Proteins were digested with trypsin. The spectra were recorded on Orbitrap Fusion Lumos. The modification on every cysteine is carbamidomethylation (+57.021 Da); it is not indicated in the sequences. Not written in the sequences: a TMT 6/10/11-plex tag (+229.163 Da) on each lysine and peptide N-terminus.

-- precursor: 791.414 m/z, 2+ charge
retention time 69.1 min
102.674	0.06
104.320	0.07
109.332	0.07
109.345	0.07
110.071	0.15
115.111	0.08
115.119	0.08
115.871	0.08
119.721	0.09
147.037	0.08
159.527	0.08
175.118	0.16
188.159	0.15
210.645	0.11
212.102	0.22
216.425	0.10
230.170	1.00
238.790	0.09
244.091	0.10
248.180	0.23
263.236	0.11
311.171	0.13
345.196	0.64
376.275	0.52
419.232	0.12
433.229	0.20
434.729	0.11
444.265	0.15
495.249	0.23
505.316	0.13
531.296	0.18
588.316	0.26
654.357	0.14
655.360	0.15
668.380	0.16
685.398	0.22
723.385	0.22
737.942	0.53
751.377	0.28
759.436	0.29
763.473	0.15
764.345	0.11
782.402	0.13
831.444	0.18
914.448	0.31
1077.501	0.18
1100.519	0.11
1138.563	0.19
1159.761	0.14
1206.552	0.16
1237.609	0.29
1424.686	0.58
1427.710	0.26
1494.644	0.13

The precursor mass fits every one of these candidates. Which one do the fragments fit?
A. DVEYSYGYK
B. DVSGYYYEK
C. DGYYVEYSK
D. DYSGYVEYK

Choice B (DVSGYYYEK).

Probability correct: 99%
Matched peaks: 230.17 is whole tag | 345.20 is b1 | 376.28 is y1 | 914.45 is b6 | 1237.61 is y8 | 751.38 is b5 | 588.32 is b4 | 723.39 is a5 | 1138.56 is y7 | 531.30 is b3 | 831.44 is y4 | 1077.50 is b7 | 668.38 is y3 | 1206.55 is b8 | 444.27 is b2 | 505.32 is y2 | 782.40 is p-H2O^2